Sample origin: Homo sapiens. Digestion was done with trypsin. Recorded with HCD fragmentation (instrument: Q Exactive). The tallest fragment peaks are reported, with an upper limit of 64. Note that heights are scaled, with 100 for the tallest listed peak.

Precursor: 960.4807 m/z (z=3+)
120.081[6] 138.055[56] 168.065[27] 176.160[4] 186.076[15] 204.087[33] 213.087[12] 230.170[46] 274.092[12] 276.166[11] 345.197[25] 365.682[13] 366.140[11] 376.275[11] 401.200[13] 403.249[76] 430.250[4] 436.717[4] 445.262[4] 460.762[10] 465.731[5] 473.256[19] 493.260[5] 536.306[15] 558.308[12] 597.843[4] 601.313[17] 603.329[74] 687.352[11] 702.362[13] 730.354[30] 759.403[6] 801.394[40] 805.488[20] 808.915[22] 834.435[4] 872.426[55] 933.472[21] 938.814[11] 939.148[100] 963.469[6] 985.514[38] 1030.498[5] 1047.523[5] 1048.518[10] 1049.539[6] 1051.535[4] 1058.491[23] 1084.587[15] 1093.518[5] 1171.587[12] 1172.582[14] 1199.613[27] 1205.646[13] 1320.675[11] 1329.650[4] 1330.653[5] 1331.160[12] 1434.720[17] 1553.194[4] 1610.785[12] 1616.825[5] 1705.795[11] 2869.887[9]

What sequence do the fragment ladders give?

The precursor's neutral mass is 2878.420 Da, given m/z 960.4807 and charge 3+.

We read the y series from the C-terminus, starting from water plus a proton (19.018):
y1 376.275: +357.257 = K(+229.16)
y2 536.306: +160.031 = C(+57.02)
y4 805.488: +269.182 = perhaps L/I + R (order unknown)
y? 1205.646: +400.158 = a gap that this step does not resolve
y? 1320.675: +115.029 = D
y? 1434.720: +114.045 = N
The whole peptide (MH+) lies 1444.71 above the last y ion, matching a gap that this step does not resolve

b series, N-terminal residue first, counted from a proton (1.007):
b1 345.197: +344.190 = D with the terminal +229.16
b2 473.256: +128.059 = Q
b3 601.313: +128.057 = Q
b4 730.354: +129.041 = E
b5 801.394: +71.040 = A
b6 872.426: +71.032 = A
b7 985.514: +113.088 = L/I
b8 1084.587: +99.073 = V
b9 1199.613: +115.026 = D

From b 1199.613, y 1434.720 and the neutral mass: 246.10 = perhaps M(+15.99) + V (order unknown)

What the steps support is (+229.16)-DQQEAALVD(246.10 Da)ND(400.158 Da)(269.182 Da)C(+57.02)K(+229.16); they leave the rest open. Read L as L or I.

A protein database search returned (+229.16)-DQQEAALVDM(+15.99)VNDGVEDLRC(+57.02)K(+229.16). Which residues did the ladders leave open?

The gap of 246.10 is M(+15.99)V, calculated 246.104.
The gap of 400.158 is GVED, calculated 400.159.
The gap of 269.182 is LR, calculated 269.185.
Total: 2878.421 Da calculated, 2878.420 Da from the precursor.

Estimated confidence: confident, 99%
Peak annotations:
| m/z | ion |
|---|---|
| 230.170 | tag ion |
| 345.197 | b1 |
| 376.275 | y1 |
| 403.249 | y4^2 |
| 445.262 | a2 |
| 460.762 | y5^2 |
| 473.256 | b2 |
| 536.306 | y2 |
| 601.313 | b3 |
| 603.329 | y8^2 |
| 702.362 | a4 |
| 730.354 | b4 |
| 801.394 | b5 |
| 805.488 | y4 |
| 872.426 | b6 |
| 939.148 | prec-64^3 |
| 985.514 | b7 |
| 1084.587 | b8 |
| 1199.613 | b9 |
| 1205.646 | y8 |
| 1320.675 | y9 |
| 1434.720 | y10 |
| 1610.785 | b13-64 |
| 1616.825 | y12-64 |
Looks chimeric with: (+229.16)-AEQENQELPDEGTLEETLTNETR (3+), giving y2 276.166, b2 430.250, b3 558.308, b4 687.352, y7 834.435, y8 963.469, b7 1058.491